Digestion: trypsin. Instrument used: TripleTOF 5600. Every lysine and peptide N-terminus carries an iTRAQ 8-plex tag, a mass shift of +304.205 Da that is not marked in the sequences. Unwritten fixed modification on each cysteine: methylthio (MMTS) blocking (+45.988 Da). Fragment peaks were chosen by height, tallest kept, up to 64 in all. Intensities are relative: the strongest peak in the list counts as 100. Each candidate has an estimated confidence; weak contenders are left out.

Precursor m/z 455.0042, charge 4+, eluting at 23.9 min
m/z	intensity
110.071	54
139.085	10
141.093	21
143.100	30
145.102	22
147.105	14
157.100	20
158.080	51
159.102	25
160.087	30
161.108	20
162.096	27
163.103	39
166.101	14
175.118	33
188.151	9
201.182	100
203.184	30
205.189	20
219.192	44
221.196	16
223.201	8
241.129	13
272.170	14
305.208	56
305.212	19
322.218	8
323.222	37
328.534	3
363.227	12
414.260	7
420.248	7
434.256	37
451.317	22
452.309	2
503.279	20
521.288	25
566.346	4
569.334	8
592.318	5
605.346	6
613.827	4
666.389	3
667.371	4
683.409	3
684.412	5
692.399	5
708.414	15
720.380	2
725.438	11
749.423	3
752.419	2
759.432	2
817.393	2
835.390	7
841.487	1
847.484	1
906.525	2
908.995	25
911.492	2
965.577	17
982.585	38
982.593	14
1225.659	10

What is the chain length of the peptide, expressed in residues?
Residues: 14.

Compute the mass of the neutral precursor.
Neutral mass = 4 × (m/z − 1.00728) = 1815.988 Da.

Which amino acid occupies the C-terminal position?
Arginine, i.e. R.

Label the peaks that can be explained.
y1: 175.118
y2: 272.170
y6: 725.438
y6++: 363.227
y8: 982.593
y11: 1225.659
b1: 434.256
b2: 521.288
b3: 592.318
b5: 720.380
y6-NH3: 708.414
y8-NH3: 965.577
b2-H2O: 503.279
b6-H2O: 817.393
prec++: 908.995
intact tag: 305.212

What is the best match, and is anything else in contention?
ESAGADTRPTVRPR - confident, 99%